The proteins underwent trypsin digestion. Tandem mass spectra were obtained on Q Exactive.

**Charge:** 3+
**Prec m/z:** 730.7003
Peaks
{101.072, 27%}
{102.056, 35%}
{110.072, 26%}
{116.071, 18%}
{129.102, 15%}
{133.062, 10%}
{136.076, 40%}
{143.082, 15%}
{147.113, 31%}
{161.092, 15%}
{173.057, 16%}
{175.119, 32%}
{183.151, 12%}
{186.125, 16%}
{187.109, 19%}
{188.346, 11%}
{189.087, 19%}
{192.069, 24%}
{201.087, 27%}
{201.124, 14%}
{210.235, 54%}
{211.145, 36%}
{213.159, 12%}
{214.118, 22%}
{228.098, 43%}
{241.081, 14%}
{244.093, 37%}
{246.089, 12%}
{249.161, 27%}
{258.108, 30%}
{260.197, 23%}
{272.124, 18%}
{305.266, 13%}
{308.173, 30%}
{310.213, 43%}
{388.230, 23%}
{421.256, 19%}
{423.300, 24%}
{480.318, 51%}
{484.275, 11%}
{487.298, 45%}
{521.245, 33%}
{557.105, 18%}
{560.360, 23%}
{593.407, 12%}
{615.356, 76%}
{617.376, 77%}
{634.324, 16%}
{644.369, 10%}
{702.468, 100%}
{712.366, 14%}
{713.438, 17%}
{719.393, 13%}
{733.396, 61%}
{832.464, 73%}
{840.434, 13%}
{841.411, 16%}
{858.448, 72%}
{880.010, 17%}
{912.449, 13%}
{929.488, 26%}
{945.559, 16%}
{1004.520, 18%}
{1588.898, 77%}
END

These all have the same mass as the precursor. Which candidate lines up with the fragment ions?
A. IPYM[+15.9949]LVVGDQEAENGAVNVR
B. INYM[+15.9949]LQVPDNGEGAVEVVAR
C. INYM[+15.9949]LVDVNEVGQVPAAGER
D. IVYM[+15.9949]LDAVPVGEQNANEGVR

Option A. Tally of matched b and y ions: 12 for A, 2 for B, 1 for C and 2 for D.

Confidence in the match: 99%
Fragment matches:
imm. Q	101.072
imm. E	102.056
imm. Y	136.076
y1+	175.119
a2+	183.151
b2+	211.145
internal VGD	272.124
y3+	388.230
y4+	487.298
b4+	521.245
y6+	615.356
b5+	634.324
y7-NH3+	712.366
b6+	733.396
b7+	832.464
y8-H2O+	840.434
y8-NH3+	841.411
y8+	858.448
y9-NH3+	912.449
y9+	929.488
b9+	1004.520